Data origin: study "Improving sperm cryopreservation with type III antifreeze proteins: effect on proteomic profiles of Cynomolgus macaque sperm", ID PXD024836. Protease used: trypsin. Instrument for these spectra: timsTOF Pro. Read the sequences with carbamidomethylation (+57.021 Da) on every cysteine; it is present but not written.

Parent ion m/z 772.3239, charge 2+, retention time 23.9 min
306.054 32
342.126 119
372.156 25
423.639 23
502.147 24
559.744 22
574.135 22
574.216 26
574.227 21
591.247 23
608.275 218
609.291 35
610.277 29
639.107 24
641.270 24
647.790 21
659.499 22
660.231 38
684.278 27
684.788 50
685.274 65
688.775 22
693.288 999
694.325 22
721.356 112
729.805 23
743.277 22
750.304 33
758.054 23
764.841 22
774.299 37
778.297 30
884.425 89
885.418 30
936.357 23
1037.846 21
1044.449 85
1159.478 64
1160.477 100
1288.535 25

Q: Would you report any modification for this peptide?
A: No.

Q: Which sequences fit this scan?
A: SAPEDCYISMNTR, high, 99%

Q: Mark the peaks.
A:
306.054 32 n/a
342.126 119 int(PED)
372.156 25 n/a
423.639 23 n/a
502.147 24 n/a
559.744 22 n/a
574.135 22 n/a
574.216 26 n/a
574.227 21 n/a
591.247 23 y5-NH3
608.275 218 y5
609.291 35 n/a
610.277 29 n/a
639.107 24 n/a
641.270 24 n/a
647.790 21 n/a
659.499 22 n/a
660.231 38 b6
684.278 27 y11-H2O 2+
684.788 50 y11-NH3 2+
685.274 65 n/a
688.775 22 n/a
693.288 999 y11 2+
694.325 22 n/a
721.356 112 y6
729.805 23 n/a
743.277 22 n/a
750.304 33 n/a
758.054 23 n/a
764.841 22 n/a
774.299 37 n/a
778.297 30 int(PEDCYI)
884.425 89 y7
885.418 30 n/a
936.357 23 b8
1037.846 21 n/a
1044.449 85 y8
1159.478 64 y9
1160.477 100 n/a
1288.535 25 y10

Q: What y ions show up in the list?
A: y5, y6, y7, y8, y9, y10 and y11.

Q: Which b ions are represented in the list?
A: b6 and b8.